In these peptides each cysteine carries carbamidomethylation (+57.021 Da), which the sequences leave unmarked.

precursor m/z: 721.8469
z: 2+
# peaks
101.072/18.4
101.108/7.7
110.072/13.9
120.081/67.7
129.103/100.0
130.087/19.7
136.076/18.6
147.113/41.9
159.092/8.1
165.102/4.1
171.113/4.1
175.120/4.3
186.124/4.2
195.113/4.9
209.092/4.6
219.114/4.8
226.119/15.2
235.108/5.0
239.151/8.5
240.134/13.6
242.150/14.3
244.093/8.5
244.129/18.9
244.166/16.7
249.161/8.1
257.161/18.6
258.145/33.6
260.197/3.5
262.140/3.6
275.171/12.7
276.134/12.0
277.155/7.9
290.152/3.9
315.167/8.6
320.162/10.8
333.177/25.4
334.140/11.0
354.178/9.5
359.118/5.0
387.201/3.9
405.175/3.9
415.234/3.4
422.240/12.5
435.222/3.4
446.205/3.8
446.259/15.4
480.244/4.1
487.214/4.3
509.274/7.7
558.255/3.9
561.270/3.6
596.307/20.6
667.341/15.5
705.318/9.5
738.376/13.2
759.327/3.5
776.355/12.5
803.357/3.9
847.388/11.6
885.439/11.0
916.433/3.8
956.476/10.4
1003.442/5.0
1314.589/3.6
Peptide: KDQDAFAASSFQK (secure, 99%)
Calculated monoisotopic mass: 1441.6838 Da; Precursor error: -3.1 ppm; Matched intensity: 71%; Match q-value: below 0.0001; Organism: Neurospora crassa; Measured neutral mass: 1441.679 Da
Identified fragments:
147.113 y1+
275.171 y2+
422.240 y3+
509.274 y4+
596.307 y5+
667.341 y6+
738.376 y7+
885.439 y8+
956.476 y9+
1314.589 y12+
244.129 b2+
487.214 b4+
558.255 b5+
705.318 b6+
776.355 b7+
847.388 b8+
129.103 y1-H2O+
130.087 y1-NH3+
257.161 y2-H2O+
258.145 y2-NH3+
226.119 b2-H2O+
354.178 b3-H2O+
759.327 b7-NH3+
1003.442 b10-H2O+
101.108 a1+
219.114 int AF
235.108 int SF
244.093 int DQ
276.134 int FQ
290.152 int AFA
334.140 int DAF
359.118 int DQD
405.175 int DAFA
101.072 Imm-Q
120.081 Imm-F

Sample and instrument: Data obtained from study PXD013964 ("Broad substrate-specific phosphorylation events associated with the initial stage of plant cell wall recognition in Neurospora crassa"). The sample under study is from Neurospora crassa. Protein cleavage by trypsin. MS instrument: Q Exactive.